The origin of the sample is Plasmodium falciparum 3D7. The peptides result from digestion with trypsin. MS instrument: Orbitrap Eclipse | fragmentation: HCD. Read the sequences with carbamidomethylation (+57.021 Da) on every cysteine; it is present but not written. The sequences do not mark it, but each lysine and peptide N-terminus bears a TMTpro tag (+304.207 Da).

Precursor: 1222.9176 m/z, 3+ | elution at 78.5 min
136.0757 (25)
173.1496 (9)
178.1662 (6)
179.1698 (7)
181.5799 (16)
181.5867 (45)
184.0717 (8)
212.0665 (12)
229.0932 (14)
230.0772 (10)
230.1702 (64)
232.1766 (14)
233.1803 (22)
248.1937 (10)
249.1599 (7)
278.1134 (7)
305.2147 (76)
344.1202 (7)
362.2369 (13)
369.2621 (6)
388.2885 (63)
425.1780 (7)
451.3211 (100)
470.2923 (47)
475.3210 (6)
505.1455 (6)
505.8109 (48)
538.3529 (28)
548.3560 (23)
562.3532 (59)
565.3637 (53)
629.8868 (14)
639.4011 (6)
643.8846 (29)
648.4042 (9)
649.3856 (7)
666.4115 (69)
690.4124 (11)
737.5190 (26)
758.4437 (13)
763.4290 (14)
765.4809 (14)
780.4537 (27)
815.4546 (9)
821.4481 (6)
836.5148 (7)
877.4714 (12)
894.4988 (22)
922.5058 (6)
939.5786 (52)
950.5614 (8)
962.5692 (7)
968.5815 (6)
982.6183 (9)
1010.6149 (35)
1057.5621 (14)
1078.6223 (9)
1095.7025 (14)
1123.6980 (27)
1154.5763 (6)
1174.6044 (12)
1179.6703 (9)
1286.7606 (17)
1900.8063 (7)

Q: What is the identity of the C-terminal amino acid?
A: Residue: lysine (K).

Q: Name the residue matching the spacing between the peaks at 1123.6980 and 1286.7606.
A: gap=163.0626; residue=tyrosine (Y); residue mass=163.0633

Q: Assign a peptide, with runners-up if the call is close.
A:
* KSDAIYIDDNES(ph)NNNNNYNNTNK [99%]

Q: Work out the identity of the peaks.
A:
- Y immonium, 136.0757
- internal-NN, 229.0932
- internal-DN, 230.0772
- internal-NY, 278.1134
- whole tag, 305.2147
- b(1)++, 369.2621
- y(1)+, 451.3211
- b(3)++, 470.2923
- b(4)++, 505.8109
- b(5)++, 562.3532
- y(2)+, 565.3637
- b(6)++, 643.8846
- y(3)-H2O+, 648.4042
- y(3)-NH3+, 649.3856
- y(3)+, 666.4115
- b(1)+, 737.5190
- y(4)-NH3+, 763.4290
- y(4)+, 780.4537
- b(9)++, 815.4546
- y(5)-NH3+, 877.4714
- y(5)+, 894.4988
- b(3)+, 939.5786
- a(4)+, 982.6183
- b(4)+, 1010.6149
- y(6)+, 1057.5621
- a(5)+, 1095.7025
- b(5)+, 1123.6980
- y(7)-NH3+, 1154.5763
- b(6)+, 1286.7606